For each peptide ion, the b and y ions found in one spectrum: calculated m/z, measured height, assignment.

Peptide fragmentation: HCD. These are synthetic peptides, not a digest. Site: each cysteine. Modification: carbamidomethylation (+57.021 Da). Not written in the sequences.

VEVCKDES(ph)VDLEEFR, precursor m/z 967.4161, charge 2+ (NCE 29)
175.119 ... 32.0 <y1>
229.118 ... 100.0 <b2>
322.187 ... 58.0 <y2>
328.187 ... 42.0 <b3>
451.230 ... 31.0 <y3>
488.217 ... 17.0 <b4>
580.273 ... 32.0 <y4>
693.357 ... 79.0 <y5>
723.811 ... 28.0 <y11^2>
731.339 ... 31.0 <b6>
803.826 ... 31.0 <y12^2>
808.384 ... 54.0 <y6>
853.361 ... 42.0 <y13^2>
860.382 ... 35.0 <b7>
907.452 ... 29.0 <y7>
917.882 ... 12.0 <y14^2>
1074.450 ... 14.0 <y8>
1203.493 ... 13.0 <y9>
1318.520 ... 12.0 <y10>

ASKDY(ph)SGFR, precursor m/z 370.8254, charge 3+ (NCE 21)
159.076 ... 2.0 <b2>
175.119 ... 2.0 <y1>
190.108 ... 1.0 <y3^2>
233.624 ... 2.0 <y4^2>
287.171 ... 4.0 <b3>
322.187 ... 4.0 <y2>
323.118 ... 4.0 <b5^2>
366.634 ... 2.0 <b6^2>
379.209 ... 12.0 <y3>
402.198 ... 2.0 <b4>
412.652 ... 1.0 <y6^2>
466.241 ... 11.0 <y4>
476.700 ... 27.0 <y7^2>
520.216 ... 100.0 <y8^2>
645.228 ... 3.0 <b5>
709.271 ... 3.0 <y5>
824.297 ... 8.0 <y6>

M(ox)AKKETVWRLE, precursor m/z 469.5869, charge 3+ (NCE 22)
148.060 ... 8.0 <y1>
219.080 ... 4.0 <b2>
261.145 ... 2.0 <y2>
302.166 ... 8.0 <y4^2>
302.660 ... 10.0 <b5^2>
347.175 ... 1.0 <b3>
351.700 ... 8.0 <y5^2>
353.184 ... 16.0 <b6^2>
402.224 ... 3.0 <y6^2>
402.718 ... 49.0 <b7^2>
417.246 ... 9.0 <y3>
475.270 ... 7.0 <b4>
495.758 ... 4.0 <b8^2>
530.793 ... 6.0 <y8^2>
573.808 ... 5.0 <b9^2>
594.840 ... 10.0 <y9^2>
603.325 ... 100.0 <y4>
630.359 ... 21.0 <y10^2>
702.393 ... 19.0 <y5>
705.360 ... 4.0 <b6>
803.441 ... 5.0 <y6>
804.428 ... 3.0 <b7>
932.484 ... 1.0 <y7>

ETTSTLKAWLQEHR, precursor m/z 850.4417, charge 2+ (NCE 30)
175.119 ... 19.2 <y1>
231.098 ... 3.8 <b2>
312.178 ... 26.9 <y2>
332.145 ... 3.8 <b3>
441.220 ... 11.5 <y3>
520.225 ... 3.8 <b5>
534.291 ... 7.7 <y8^2>
569.279 ... 19.2 <y4>
590.833 ... 7.7 <y9^2>
633.309 ... 3.8 <b6>
641.357 ... 7.7 <y10^2>
682.363 ... 23.1 <y5>
684.873 ... 11.5 <y11^2>
735.397 ... 15.4 <y12^2>
761.404 ... 3.8 <b7>
785.920 ... 11.5 <y13^2>
832.441 ... 34.6 <b8>
868.442 ... 53.9 <y6>
939.480 ... 100.0 <y7>
1067.574 ... 57.7 <y8>
1180.659 ... 19.2 <y9>
1281.706 ... 11.5 <y10>
1368.738 ... 7.7 <y11>
1469.786 ... 3.8 <y12>
1525.765 ... 3.8 <b13>

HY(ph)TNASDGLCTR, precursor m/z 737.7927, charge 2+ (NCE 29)
175.119 ... 3.0 <y1>
276.167 ... 3.0 <y2>
381.096 ... 92.0 <b2>
436.197 ... 9.0 <y3>
482.144 ... 10.0 <b3>
596.186 ... 8.0 <b4>
606.303 ... 63.0 <y5>
667.224 ... 17.0 <b5>
721.330 ... 12.0 <y6>
808.362 ... 29.0 <y7>
869.283 ... 36.0 <b7>
879.399 ... 16.0 <y8>
926.304 ... 2.0 <b8>
993.442 ... 20.0 <y9>
1039.388 ... 11.0 <b9>
1094.490 ... 100.0 <y10>
1199.419 ... 2.0 <b10>
1300.466 ... 3.0 <b11>
1337.519 ... 62.0 <y11>

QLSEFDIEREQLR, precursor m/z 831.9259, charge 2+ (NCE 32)
175.119 ... 60.0 <y1>
242.150 ... 16.0 <b2>
288.203 ... 10.0 <y2>
329.182 ... 3.0 <b3>
416.262 ... 22.0 <y3>
458.225 ... 2.0 <b4>
472.270 ... 100.0 <y7^2>
529.783 ... 11.0 <y8^2>
545.304 ... 12.0 <y4>
603.317 ... 43.0 <y9^2>
667.839 ... 7.0 <y10^2>
701.405 ... 13.0 <y5>
711.355 ... 24.0 <y11^2>
720.320 ... 8.0 <b6>
767.897 ... 12.0 <y12^2>
943.532 ... 16.0 <y7>
1205.627 ... 3.0 <y9>
1247.590 ... 7.0 <b10>
1421.702 ... 3.0 <y11>
1488.733 ... 8.0 <b12>

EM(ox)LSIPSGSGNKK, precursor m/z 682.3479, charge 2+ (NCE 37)
147.113 ... 2.0 <y1>
275.208 ... 3.0 <y2>
277.085 ... 33.0 <b2>
387.709 ... 4.0 <y8^2>
389.251 ... 2.0 <y3>
390.169 ... 8.0 <b3>
446.272 ... 5.0 <y4>
477.201 ... 4.0 <b4>
533.304 ... 5.0 <y5>
590.326 ... 9.0 <y6>
677.358 ... 11.0 <y7>
774.410 ... 100.0 <y8>
887.495 ... 10.0 <y9>
974.527 ... 11.0 <y10>
1087.611 ... 9.0 <y11>

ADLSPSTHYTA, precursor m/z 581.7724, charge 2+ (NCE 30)
187.071 ... 19.0 <b2>
191.103 ... 6.0 <y2>
300.155 ... 28.0 <b3>
387.187 ... 25.0 <b4>
388.682 ... 36.0 <y7^2>
432.198 ... 7.0 <y8^2>
491.225 ... 8.0 <y4>
592.273 ... 4.0 <y5>
679.305 ... 7.0 <y6>
776.357 ... 100.0 <y7>
863.389 ... 42.0 <y8>
976.473 ... 11.0 <y9>

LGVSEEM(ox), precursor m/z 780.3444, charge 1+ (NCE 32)
166.053 ... 100.0 <y1>
171.113 ... 16.5 <b2>
270.181 ... 12.1 <b3>
295.096 ... 51.7 <y2>
486.256 ... 17.6 <b5>
511.170 ... 27.5 <y4>
667.260 ... 13.2 <y6>

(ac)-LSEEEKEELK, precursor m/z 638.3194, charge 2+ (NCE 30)
147.113 ... 33.0 <y1>
243.134 ... 16.0 <b2>
260.197 ... 44.0 <y2>
372.177 ... 10.0 <b3>
389.239 ... 8.0 <y3>
452.735 ... 6.0 <y7^2>
501.219 ... 8.0 <b4>
517.256 ... 11.0 <y8^2>
518.282 ... 15.0 <y4>
560.772 ... 100.0 <y9^2>
630.262 ... 4.0 <b5>
646.377 ... 19.0 <y5>
758.357 ... 4.0 <b6>
775.420 ... 22.0 <y6>
887.399 ... 12.0 <b7>
904.462 ... 29.0 <y7>
1016.442 ... 24.0 <b8>
1033.505 ... 14.0 <y8>
1120.537 ... 37.0 <y9>
1129.526 ... 5.0 <b9>

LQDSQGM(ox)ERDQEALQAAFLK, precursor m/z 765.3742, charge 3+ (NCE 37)
147.113 ... 65.0 <y1>
242.150 ... 100.0 <b2>
260.197 ... 78.0 <y2>
357.177 ... 26.0 <b3>
407.265 ... 64.0 <y3>
444.209 ... 4.0 <b4>
478.302 ... 33.0 <y4>
549.340 ... 41.0 <y5>
572.267 ... 3.0 <b5>
677.398 ... 19.0 <y6>
695.378 ... 5.0 <y12^2>
717.302 ... 4.0 <b12^2>
752.820 ... 13.0 <b13^2>
759.899 ... 5.0 <y13^2>
790.482 ... 15.0 <y7>
833.417 ... 3.0 <y14^2>
861.519 ... 15.0 <y8>
861.928 ... 12.0 <y15^2>
969.473 ... 12.0 <y17^2>
990.562 ... 7.0 <y9>
1017.963 ... 3.0 <b18^2>
1026.986 ... 13.0 <y18^2>